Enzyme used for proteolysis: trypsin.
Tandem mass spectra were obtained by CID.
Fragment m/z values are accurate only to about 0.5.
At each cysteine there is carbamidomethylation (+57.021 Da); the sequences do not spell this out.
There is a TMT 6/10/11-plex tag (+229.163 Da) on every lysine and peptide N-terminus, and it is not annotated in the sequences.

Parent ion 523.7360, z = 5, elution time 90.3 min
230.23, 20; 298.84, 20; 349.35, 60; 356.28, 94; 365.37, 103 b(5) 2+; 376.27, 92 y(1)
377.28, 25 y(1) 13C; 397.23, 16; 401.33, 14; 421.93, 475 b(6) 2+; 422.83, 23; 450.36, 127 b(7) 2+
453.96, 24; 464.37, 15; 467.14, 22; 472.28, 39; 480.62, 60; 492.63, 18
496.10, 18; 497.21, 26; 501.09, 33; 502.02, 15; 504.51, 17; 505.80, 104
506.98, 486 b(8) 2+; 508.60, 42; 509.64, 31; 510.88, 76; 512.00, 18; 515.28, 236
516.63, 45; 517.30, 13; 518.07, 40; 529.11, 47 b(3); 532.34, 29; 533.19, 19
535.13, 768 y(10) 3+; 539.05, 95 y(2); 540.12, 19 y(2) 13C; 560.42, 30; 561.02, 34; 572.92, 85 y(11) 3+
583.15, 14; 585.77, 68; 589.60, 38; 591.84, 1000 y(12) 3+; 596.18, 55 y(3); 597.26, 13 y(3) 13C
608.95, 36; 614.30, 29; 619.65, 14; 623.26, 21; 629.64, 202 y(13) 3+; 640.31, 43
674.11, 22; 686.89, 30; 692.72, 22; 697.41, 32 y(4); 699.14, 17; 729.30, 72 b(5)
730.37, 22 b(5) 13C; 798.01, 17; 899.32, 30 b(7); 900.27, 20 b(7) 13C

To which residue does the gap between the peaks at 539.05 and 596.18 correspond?
For a gap of 57.13, the match is glycine (G), with residue mass 57.02.

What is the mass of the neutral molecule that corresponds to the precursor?
M = (m/z − 1.00728) × 5 = 2613.644 Da.

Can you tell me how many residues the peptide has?
18 residues.

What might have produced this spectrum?
SLVTVLGIPQKPIITGYK (confidence 99%)

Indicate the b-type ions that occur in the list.
b3, b5, b6, b7 and b8.